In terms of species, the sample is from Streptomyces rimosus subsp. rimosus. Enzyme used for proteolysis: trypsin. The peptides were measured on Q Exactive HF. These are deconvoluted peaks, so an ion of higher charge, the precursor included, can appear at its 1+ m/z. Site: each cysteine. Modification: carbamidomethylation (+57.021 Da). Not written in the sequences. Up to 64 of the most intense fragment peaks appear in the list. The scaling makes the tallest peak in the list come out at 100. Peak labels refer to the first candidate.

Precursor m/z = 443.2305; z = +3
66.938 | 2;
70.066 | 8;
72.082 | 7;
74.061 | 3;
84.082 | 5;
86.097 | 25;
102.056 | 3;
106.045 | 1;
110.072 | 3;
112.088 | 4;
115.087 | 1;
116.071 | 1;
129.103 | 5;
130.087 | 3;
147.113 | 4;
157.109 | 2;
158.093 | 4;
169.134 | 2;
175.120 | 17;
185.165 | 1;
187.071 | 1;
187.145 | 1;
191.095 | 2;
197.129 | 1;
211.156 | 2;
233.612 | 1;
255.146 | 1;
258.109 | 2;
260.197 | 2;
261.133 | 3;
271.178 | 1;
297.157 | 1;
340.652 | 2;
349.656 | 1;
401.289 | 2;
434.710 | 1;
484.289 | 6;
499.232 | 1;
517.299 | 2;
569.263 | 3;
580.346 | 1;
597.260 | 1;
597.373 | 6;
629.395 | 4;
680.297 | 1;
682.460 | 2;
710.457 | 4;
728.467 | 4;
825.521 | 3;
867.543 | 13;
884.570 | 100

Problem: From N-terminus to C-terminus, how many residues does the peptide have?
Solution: Residues: 12.

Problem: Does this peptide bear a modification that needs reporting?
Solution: Negative.

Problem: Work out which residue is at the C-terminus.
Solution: Residue: lysine (K).

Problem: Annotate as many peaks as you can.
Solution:
ion	m/z
y1²⁺	74.061
imm(K-NH3)	84.082
imm(L/I)	86.097
imm(E)	102.056
imm(H)	110.072
imm(R-NH3)	112.088
y1-H2O	129.103
y1-NH3	130.087
y1	147.113
b4²⁺	233.612
y2	260.197
b6-H2O²⁺	340.652
b6²⁺	349.656
b8²⁺	434.710
b9²⁺	499.232
y5	517.299
a5	569.263
b5	597.260
b6-H2O	680.297

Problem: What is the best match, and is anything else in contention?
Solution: HRDGMTLGEALK [high, 99%]

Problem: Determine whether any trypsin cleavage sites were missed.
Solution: The sequence shows 1: after R2.

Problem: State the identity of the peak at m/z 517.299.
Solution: m/z 517.299 = y5; the last 5 residues (GEALK), charge 1+.

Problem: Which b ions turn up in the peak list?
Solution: b4, b5, b6, b8 and b9.